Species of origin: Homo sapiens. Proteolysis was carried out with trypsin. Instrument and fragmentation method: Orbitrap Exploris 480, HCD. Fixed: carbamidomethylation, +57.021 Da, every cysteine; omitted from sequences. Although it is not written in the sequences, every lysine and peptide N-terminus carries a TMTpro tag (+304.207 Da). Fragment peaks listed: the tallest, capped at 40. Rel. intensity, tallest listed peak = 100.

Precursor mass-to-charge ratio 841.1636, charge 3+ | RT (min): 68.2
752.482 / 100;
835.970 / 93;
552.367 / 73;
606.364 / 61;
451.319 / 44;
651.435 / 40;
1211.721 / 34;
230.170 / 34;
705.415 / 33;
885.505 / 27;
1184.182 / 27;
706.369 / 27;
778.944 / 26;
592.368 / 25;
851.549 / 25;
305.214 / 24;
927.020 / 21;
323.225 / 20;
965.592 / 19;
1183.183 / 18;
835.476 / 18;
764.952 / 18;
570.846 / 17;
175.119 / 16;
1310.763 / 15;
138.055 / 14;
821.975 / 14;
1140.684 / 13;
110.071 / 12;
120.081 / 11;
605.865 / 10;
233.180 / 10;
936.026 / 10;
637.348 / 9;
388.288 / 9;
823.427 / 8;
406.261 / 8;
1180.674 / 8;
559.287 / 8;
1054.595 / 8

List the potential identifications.
1. TKSTGGAPTFNVTVTK | 99%

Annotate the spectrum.
ion	m/z
imm F	120.081
cleaved tag	305.214
b1	406.261
y1	451.319
y2	552.367
internal-PTFNV	559.287
b6^2+	570.846
b7^2+	606.364
y3	651.435
b9^2+	705.415
y4	752.482
b10^2+	778.944
b11^2+	835.970
y5	851.549
b12^2+	885.505
b13-18^2+	927.020
b13^2+	936.026
y6	965.592
b6	1140.684
b7	1211.721
y9	1310.763

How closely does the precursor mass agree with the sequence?
-1.7 ppm, based on a calculated m/z of 841.1651.

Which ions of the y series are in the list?
y1, y2, y3, y4, y5, y6 and y9.